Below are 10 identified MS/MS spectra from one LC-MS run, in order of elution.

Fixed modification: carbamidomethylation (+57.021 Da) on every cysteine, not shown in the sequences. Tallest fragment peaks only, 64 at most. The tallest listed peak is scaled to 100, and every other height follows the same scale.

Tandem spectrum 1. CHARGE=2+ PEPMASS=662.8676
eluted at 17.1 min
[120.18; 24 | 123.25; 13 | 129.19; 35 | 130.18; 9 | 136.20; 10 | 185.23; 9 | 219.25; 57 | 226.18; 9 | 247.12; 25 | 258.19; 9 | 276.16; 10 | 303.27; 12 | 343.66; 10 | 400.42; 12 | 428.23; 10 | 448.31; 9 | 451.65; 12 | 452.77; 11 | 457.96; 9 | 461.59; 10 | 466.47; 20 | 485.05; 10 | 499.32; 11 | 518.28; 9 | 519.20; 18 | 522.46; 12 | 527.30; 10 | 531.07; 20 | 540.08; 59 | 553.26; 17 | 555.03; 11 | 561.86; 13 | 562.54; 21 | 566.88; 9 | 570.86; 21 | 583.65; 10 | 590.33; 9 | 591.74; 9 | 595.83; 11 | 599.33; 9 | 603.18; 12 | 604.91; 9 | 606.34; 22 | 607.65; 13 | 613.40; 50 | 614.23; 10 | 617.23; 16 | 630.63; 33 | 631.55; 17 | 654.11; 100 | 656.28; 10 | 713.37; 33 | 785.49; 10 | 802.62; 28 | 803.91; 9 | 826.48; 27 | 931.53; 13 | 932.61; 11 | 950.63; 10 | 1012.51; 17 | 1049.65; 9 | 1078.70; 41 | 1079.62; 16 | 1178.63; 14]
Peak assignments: 276.16 y(2) +EK, 631.55 y(5) +KKV, 802.62 y(7) +GN, 931.53 y(8) +E, 466.47 y(8)++, 1078.70 y(9) +F, 540.08 y(9)++, 613.40 y(10)++ +F, 247.12 b(2) +VF, 950.63 b(8), 1049.65 b(9) +V, 1178.63 b(10) +E, 129.19 y(1)-H2O, 219.25 a(2), 654.11 p-H2O++, 120.18 Imm-F, 1079.62 y(9) isotope
Possible peptides:
* VFFEGNKKVEK (almost certain, 99%)
Calculated mass: 1323.7187 Da

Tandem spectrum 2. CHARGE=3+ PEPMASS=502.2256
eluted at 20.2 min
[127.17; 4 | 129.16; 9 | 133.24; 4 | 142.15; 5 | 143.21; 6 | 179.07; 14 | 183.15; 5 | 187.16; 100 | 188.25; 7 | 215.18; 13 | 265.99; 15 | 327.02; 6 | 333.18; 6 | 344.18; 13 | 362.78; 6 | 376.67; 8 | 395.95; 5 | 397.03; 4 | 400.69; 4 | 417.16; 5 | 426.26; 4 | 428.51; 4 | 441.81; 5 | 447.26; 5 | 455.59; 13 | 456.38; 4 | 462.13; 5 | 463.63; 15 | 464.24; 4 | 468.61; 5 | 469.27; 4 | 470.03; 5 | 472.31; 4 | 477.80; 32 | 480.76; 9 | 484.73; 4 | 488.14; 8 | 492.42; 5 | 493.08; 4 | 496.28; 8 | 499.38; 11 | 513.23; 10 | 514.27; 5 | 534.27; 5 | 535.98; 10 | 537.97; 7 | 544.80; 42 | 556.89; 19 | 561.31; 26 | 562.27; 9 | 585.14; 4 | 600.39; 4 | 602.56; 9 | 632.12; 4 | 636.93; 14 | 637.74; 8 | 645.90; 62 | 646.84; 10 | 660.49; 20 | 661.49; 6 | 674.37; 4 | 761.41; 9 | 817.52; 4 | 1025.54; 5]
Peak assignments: 179.07 y(1) +C, 265.99 y(2) +S, 544.80 y(9)++, 602.56 y(10)++ +D, 645.90 y(11)++ +S, 215.18 b(2) +TI, 417.16 b(4) +SD, 344.18 b(6)++ +IR, 513.23 y(5)-H2O, 535.98 y(9)-H2O++, 636.93 y(11)-H2O++, 187.16 a(2), 496.28 p-H2O+++
Possible peptides:
* TISDIRQCGHASC (almost certain, 99%)
Calculated mass: 1503.6558 Da

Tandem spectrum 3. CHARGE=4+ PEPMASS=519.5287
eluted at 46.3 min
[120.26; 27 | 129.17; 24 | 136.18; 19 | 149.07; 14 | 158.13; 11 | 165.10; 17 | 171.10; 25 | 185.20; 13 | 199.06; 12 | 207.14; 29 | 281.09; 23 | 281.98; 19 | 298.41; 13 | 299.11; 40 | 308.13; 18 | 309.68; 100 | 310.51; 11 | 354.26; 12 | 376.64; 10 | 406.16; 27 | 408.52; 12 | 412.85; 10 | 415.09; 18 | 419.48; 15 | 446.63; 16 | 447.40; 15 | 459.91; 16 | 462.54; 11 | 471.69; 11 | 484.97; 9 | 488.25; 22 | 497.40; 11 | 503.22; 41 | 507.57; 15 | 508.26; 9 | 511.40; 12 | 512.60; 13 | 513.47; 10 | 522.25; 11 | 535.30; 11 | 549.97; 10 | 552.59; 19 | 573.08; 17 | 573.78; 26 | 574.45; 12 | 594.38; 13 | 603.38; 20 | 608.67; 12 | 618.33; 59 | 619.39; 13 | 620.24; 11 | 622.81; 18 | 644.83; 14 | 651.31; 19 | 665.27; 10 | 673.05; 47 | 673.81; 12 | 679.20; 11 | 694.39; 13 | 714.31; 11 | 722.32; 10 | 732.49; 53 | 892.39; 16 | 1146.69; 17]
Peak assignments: 406.16 y(3) +ACR, 618.33 y(5) +PD, 309.68 y(5)++, 651.31 y(12)++, 199.06 b(2) +TP, 552.59 b(10)++, 644.83 b(12)++ +LA, 673.05 b(13)++ +G, 158.13 y(1)-NH3, 714.31 y(6)-NH3, 171.10 a(2), 503.22 b(5)-H2O or y(4)-H2O, 619.39 y(5) isotope
Possible peptides:
* TPPKPRPPMTLAGLPDACR (almost certain, 99%)
Calculated mass: 2074.0816 Da

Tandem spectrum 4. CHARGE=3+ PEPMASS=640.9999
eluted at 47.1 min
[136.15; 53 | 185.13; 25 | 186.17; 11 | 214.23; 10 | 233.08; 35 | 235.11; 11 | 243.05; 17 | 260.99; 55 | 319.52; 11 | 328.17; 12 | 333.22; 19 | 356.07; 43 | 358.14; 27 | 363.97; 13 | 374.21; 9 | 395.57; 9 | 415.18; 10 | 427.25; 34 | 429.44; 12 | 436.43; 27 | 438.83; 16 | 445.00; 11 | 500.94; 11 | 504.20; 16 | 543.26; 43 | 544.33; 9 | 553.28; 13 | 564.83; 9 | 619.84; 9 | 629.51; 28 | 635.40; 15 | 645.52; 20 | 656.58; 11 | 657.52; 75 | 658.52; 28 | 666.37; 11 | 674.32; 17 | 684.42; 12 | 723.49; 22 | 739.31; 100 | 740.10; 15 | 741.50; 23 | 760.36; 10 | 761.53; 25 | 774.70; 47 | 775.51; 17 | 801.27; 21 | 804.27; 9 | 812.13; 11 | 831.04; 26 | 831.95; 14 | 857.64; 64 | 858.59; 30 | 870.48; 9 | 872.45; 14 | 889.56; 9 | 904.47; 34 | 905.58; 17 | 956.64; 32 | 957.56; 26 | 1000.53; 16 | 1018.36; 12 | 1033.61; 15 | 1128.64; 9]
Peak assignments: 543.26 y(6), 857.64 y(10), 429.44 y(10)++, 956.64 y(11) +V, 657.52 y(15)++, 438.83 y(15)+++, 739.31 y(16)++ +Y, 774.70 y(17)++ +A, 374.21 b(3) +EMI, 445.00 b(4) +A, 356.07 b(3)-H2O, 233.08 a(2), 243.05 b(2)-H2O or y(3)-H2O, 260.99 y(3) or b(2), 831.04 b(17)++ or y(18)++, 136.15 Imm-Y, 544.33 y(6) isotope, 858.59 y(10) isotope
Possible peptides:
* EMIAYGSNVVGGVTPGKGGK (highly likely, 90%)
Calculated mass: 1919.9775 Da

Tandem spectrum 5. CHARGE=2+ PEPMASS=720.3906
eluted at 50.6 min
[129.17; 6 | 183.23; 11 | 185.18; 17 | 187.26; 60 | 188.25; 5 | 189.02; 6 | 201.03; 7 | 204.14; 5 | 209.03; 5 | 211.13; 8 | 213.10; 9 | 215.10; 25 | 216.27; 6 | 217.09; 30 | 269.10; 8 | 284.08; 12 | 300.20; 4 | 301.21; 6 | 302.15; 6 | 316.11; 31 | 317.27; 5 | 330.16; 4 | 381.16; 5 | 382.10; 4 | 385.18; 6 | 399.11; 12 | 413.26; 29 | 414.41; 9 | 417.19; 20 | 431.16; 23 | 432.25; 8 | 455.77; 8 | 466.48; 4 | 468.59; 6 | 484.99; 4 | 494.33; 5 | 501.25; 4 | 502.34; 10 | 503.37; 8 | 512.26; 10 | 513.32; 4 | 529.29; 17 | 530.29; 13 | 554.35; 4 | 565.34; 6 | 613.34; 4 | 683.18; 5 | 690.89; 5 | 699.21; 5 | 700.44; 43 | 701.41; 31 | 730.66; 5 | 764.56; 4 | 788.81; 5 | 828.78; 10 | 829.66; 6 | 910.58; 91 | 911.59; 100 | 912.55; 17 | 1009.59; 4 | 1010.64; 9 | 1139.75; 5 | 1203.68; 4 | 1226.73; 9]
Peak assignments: 417.19 y(4), 700.44 y(7) +PGE, 910.58 y(9) +PL, 455.77 y(9)++, 1009.59 y(10) +V, 613.34 y(12)++ +SE, 215.10 b(2) +TI, 302.15 b(3) +S, 431.16 b(4) +E, 530.29 b(5) +V, 129.17 y(1)-H2O, 529.29 y(5)-NH3, 284.08 b(3)-H2O, 413.26 b(4)-H2O, 512.26 b(5)-H2O, 187.26 a(2), 502.34 a(5), 414.41 b(4)-H2O isotope, 432.25 b(4) isotope, 513.32 b(5)-H2O isotope
Possible peptides:
* TISEVPLPGEAAQK (highly likely, 90%)
Calculated mass: 1438.7668 Da

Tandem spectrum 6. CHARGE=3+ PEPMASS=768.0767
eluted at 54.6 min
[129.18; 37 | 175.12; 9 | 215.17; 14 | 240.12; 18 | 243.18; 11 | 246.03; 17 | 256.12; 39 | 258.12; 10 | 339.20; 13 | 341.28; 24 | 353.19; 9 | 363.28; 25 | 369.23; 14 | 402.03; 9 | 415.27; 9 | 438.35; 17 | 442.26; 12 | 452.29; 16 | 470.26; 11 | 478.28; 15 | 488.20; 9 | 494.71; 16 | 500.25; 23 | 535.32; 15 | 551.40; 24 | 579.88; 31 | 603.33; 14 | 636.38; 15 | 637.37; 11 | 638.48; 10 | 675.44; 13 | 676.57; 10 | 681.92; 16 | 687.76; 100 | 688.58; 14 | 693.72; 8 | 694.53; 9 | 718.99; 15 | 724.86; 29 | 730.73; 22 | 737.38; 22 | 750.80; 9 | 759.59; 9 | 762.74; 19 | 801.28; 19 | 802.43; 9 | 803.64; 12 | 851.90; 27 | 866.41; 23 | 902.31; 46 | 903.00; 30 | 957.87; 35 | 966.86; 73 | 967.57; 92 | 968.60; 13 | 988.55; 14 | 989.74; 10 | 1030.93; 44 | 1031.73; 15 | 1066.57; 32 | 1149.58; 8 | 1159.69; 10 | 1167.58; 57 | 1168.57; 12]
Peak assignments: 175.12 y(1) +R, 246.03 y(2) +A, 488.20 y(4) +IE, 603.33 y(5) +D, 988.55 y(9), 551.40 y(10)++ +L, 579.88 y(11)++ +G, 693.72 y(13)++ +ID, 801.28 y(15)++ +TI, 851.90 y(16)++ +T, 902.31 y(17)++ +T, 966.86 y(18)++ +E, 1030.93 y(19)++ +K, 687.76 y(19)+++, 243.18 b(2) +IE, 500.25 b(4) +KE, 470.26 y(4)-H2O, 353.19 b(3)-H2O, 215.17 a(2), 494.71 y(9)++ or y(14)-H2O+++, 750.80 b(14)++ or y(14)++, 989.74 y(9) isotope
Possible peptides:
* IEKETTTIIDGLGEKADIEAR (almost certain, 99%)
Calculated mass: 2301.2064 Da

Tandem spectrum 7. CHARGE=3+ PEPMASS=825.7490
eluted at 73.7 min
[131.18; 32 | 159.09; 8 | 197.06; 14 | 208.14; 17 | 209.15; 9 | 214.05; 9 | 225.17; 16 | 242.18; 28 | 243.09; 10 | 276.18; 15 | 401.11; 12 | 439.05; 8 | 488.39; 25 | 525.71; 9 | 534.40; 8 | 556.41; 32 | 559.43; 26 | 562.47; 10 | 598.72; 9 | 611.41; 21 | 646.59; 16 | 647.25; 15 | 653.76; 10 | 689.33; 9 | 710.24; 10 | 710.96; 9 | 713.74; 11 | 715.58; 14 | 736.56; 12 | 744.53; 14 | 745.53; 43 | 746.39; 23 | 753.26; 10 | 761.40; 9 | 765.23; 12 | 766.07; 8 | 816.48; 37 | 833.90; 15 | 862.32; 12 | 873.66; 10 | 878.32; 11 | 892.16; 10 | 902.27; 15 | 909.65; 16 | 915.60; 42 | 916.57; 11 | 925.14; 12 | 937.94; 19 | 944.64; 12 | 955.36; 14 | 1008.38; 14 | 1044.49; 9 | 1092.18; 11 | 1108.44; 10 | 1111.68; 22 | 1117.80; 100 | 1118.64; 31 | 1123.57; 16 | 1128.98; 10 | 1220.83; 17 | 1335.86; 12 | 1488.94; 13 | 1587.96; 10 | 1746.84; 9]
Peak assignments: 488.39 y(4), 559.43 y(5) +A, 745.53 y(6) +W, 816.48 y(7) +A, 915.60 y(8) +V, 1111.68 y(10) +PV, 556.41 y(10)++, 1488.94 y(13) +YVD, 1587.96 y(14) +V, 1117.80 y(20)++, 242.18 b(2) +LQ, 225.17 b(2)-NH3, 159.09 Imm-W, 746.39 y(6) isotope, 916.57 y(8) isotope
Possible peptides:
* LQPDEPHAVYVDPVVAWASPER (highly likely, 90%)
Calculated mass: 2474.2230 Da

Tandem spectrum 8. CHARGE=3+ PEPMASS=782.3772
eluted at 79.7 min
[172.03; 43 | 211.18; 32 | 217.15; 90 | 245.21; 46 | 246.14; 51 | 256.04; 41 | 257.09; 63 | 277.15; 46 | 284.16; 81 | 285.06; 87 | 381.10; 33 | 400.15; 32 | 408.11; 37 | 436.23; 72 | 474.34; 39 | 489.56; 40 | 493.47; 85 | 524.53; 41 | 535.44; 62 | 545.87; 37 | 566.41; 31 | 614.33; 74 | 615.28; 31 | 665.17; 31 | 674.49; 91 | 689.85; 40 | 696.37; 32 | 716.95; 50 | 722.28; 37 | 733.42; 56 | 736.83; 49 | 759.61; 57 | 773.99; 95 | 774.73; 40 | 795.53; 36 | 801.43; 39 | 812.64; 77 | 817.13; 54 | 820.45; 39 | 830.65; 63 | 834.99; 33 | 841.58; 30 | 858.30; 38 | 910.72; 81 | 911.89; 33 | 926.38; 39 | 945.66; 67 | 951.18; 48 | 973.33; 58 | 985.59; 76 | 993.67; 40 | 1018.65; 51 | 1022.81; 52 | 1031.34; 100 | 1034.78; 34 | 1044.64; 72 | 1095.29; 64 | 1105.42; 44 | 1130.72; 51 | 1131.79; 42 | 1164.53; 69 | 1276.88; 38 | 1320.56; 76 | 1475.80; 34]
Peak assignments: 1130.72 y(10), 973.33 y(18)++, 1031.34 y(19)++ +D, 736.83 y(20)+++ +F, 285.06 b(2) +HF, 400.15 b(3) +D, 436.23 b(7)++, 985.59 b(9) +GG, 493.47 b(9)++, 665.17 b(12)++ +MVL, 733.42 b(13)++ +H, 841.58 b(15)++ +ES, 926.38 b(17)++ +GI, 1034.78 b(19)++ +SE, 257.09 a(2), 1131.79 y(10) isotope
Possible peptides:
* HFDVQMIGGMVLHESGISEMK (highly likely, 85%)
Calculated mass: 2344.1014 Da

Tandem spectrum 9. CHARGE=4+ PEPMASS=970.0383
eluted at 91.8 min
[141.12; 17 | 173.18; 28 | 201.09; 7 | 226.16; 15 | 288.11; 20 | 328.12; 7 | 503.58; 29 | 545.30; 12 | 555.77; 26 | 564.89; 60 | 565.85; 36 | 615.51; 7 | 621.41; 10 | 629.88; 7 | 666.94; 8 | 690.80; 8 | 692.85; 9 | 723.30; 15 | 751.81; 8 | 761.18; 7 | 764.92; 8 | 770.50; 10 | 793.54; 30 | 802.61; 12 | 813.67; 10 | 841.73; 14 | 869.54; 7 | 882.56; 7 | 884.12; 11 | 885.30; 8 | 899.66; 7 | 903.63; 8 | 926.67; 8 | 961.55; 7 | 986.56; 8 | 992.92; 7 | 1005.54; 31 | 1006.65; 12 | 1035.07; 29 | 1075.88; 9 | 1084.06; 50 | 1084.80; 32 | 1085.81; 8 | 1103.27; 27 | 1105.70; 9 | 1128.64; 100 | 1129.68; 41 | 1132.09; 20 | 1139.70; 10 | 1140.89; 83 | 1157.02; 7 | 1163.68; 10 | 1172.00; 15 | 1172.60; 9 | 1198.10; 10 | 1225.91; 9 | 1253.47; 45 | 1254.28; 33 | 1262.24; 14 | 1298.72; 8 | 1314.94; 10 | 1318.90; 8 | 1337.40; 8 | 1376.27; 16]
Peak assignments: 288.11 y(2) +IR, 545.30 y(5) +AAD, 802.61 y(8) +GSL, 903.63 y(9) +T, 1128.64 y(12) +PAG, 564.89 y(12)++, 621.41 y(13)++ +I, 1298.72 b(13), 1084.06 b(21)++, 723.30 b(21)+++, 1140.89 b(22)++ +I, 1262.24 b(25)++ +VGS, 1318.90 b(26)++ +L, 1253.47 b(25)-H2O++, 770.50 a(8), 1132.09 b(22)-NH3++ or b(22)-H2O++, 1129.68 y(12) isotope
Possible peptides:
* VLTEAAVNGKVDTLDGLKENVIVGSLIPAGTGSLAADIR (highly likely, 90%)
Calculated mass: 3876.1208 Da

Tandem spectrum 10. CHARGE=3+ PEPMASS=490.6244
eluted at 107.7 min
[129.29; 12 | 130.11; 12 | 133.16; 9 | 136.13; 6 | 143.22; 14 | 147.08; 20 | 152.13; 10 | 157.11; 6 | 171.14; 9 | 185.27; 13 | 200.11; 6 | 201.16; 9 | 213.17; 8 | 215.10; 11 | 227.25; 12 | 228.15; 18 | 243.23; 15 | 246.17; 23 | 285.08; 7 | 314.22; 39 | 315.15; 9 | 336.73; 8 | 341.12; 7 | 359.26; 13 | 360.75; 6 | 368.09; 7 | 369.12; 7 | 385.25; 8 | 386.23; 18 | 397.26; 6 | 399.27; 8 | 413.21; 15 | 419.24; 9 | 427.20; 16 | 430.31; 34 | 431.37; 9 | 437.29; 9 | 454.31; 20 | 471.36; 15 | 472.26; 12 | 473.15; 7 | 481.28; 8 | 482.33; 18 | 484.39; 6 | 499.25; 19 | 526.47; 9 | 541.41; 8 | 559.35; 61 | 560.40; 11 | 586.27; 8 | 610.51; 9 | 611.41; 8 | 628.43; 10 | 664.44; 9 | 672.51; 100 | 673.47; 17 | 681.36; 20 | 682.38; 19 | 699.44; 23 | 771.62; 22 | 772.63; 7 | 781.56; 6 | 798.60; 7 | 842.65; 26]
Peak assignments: 147.08 y(1) +K, 246.17 y(2) +V, 359.26 y(3) +I, 430.31 y(4) +A, 559.35 y(5) +E, 672.51 y(6) +L, 336.73 y(6)++, 771.62 y(7) +V, 842.65 y(8) +A, 499.25 b(5), 628.43 b(6) +E, 699.44 b(7) +A, 130.11 y(1)-NH3, 228.15 y(2)-H2O, 541.41 y(5)-H2O, 481.28 b(5)-H2O, 681.36 b(7)-H2O, 386.23 b(4) or y(7)++, 431.37 y(4) isotope, 560.40 y(5) isotope, 673.47 y(6) isotope, 772.63 y(7) isotope
Possible peptides:
* TGLNIEAVLEAIVK (almost certain, 99%)
Calculated mass: 1468.8501 Da

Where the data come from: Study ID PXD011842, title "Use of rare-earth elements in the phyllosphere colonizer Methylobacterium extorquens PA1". Sample: Methylorubrum extorquens PA1. The sample: strain: PA1; material: bacterial cells. Protein digestion was performed with trypsin. Mass spectrometer: Orbitrap Fusion. Fragmentation method: HCD. Expect fragment mass errors of up to 0.5 m/z.